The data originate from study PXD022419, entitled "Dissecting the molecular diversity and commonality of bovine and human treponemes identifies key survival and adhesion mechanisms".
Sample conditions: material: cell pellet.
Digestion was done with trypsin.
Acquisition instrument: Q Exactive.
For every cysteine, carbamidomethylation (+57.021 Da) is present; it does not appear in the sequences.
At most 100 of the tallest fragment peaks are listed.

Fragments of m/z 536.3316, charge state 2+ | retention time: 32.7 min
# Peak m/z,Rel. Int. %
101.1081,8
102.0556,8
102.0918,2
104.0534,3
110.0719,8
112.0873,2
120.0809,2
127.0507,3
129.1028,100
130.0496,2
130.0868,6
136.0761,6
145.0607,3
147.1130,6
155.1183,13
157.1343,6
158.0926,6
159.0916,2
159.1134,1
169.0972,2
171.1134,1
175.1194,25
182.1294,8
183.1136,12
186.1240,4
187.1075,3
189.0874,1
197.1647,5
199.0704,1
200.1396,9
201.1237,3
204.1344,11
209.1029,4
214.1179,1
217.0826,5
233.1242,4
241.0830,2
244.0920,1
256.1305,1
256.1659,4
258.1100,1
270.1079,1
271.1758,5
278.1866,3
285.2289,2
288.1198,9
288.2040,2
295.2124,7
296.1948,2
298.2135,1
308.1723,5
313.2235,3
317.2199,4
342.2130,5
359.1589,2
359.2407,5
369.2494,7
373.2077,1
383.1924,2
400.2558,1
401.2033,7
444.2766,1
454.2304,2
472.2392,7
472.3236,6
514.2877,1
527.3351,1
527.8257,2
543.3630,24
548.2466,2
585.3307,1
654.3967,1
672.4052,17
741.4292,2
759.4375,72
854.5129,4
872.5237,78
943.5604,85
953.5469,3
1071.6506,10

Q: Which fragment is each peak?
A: y1 at 175.1194, y2 at 288.2040, y3 at 359.2407, y4 at 472.3236, y5 at 543.3630, y6 at 672.4052, y7 at 759.4375, y8 at 872.5237, y9 at 943.5604, b2 at 200.1396, b3 at 313.2235, b4 at 400.2558, y1-NH3 at 158.0926, y2-NH3 at 271.1758, y3-NH3 at 342.2130, y6-H2O at 654.3967, y7-H2O at 741.4292, y8-H2O at 854.5129, b2-H2O at 182.1294, b2-NH3 at 183.1136, b3-H2O at 295.2124, b3-NH3 at 296.1948, a1 at 101.1081, a3 at 285.2289, p at 1071.6506, int. SE-CO at 189.0874, int. SE-H2O at 199.0704, int. LS at 201.1237, int. SE at 217.0826, int. AIA at 256.1659, int. SEA-H2O at 270.1079, int. SEA at 288.1198, int. IAL at 298.2135, int. AIAL at 369.2494, int. ALSE at 401.2033, imm. E at 102.0556, imm. R-NH3 at 112.0873

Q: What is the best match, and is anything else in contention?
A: KALSEAIALR
Confidence in the match: 0.99
Competing matches: none in contention

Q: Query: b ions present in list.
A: b2, b3 and b4.

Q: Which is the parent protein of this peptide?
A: Pyruvate, phosphate dikinase (HMPREF9195_01616, A0AA87NSD1, Treponema medium), residues 641 to 650.